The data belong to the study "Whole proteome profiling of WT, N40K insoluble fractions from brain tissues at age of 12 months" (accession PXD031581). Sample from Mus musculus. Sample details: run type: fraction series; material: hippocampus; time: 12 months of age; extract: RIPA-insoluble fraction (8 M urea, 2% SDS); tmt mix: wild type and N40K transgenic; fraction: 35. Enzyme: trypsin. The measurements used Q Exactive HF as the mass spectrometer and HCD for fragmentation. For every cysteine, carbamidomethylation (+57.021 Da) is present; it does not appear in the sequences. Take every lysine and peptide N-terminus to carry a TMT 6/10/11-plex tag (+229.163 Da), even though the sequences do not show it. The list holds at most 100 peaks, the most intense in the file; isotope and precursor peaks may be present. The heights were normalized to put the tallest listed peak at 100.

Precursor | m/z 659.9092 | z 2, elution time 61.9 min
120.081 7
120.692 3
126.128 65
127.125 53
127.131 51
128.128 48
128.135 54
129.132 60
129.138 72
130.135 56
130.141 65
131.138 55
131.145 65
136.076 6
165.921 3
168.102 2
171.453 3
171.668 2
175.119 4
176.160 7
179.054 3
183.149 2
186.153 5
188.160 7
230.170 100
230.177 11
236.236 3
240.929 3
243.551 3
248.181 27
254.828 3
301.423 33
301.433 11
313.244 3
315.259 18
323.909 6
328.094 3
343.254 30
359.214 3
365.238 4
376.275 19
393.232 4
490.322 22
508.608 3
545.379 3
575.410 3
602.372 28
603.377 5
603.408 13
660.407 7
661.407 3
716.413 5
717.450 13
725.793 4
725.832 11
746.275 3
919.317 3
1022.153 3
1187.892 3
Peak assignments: 376.275 [y1] | 602.372 [y3] | 716.413 [y4] | 343.254 [b1] | 490.322 [b2] | 603.408 [b3] | 717.450 [b4] | 315.259 [a1] | 575.410 [a3] | 120.081 [F immonium] | 230.170 [intact tag] | 126.128 [tag reporter] | 127.125 [tag reporter] | 127.131 [tag reporter] | 128.128 [tag reporter] | 128.135 [tag reporter] | 129.132 [tag reporter] | 129.138 [tag reporter] | 130.135 [tag reporter] | 130.141 [tag reporter] | 131.138 [tag reporter] | 131.145 [tag reporter] | 603.377 [y3 isotope]
Candidate: IFLNPEK
Match probability: 0.95
Modified residues: only the fixed ones
Elemental formula: C57[13C]8H105N11[15N]2O15
Calculated mass: 1317.8062 Da
Measured neutral mass: 1317.804 Da
Order not fixed by the main ion series: P5-E6